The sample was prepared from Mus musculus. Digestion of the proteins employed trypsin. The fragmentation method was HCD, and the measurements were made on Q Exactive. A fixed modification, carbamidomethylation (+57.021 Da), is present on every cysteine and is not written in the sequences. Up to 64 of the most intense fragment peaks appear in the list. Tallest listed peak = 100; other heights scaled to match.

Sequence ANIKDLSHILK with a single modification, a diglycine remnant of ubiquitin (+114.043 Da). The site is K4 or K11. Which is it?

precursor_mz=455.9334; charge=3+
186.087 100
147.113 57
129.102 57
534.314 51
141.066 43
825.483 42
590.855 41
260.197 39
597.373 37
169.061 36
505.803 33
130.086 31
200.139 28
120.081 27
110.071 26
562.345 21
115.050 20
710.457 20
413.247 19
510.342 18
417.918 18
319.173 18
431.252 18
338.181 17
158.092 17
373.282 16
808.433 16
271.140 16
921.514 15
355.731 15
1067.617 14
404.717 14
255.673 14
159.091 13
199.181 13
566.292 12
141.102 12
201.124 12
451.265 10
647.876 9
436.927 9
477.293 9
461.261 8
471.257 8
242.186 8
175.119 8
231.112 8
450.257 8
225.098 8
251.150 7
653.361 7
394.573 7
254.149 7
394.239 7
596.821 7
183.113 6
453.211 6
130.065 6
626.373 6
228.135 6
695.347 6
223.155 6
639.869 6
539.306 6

The ion evidence from y_1 at 147.113, y_2 at 260.197 and y_7 at 825.483 matches a modified K4 and not a modification on K11. Assigned site K4: ANIK[+114.0429]DLSHILK.

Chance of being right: 0.99
Interpreted peaks: Imm-H = 110.071, y_1-H2O = 129.102, y_1-NH3 = 130.086, y_1 = 147.113, a_2 = 158.092, b_2-NH3 = 169.061, int. LS-H2O = 183.113, b_2 = 186.087, int. NI-CO = 200.139, int. LS = 201.124, int. HI-CO = 223.155, int. SH = 225.098, int. NI = 228.135, y_2-H2O = 242.186, int. HI = 251.150, y_4 2+ = 255.673, y_2 = 260.197, int. LSH = 338.181, y_6 2+ = 355.731, y_3 = 373.282, y_9 3+ = 394.239, y_9 3+ 13C = 394.573, y_7 2+ = 413.247, precursor-NH3 3+ = 450.257, int. LSHI = 451.265, int. DLSH = 453.211, int. IK[+114.0429]D = 471.257, y_4 = 510.342, y_8 2+ = 534.314, y_9 2+ = 590.855, y_5 = 597.373, y_10 2+ = 647.876, y_6 = 710.457, y_7 = 825.483, y_8 = 1067.617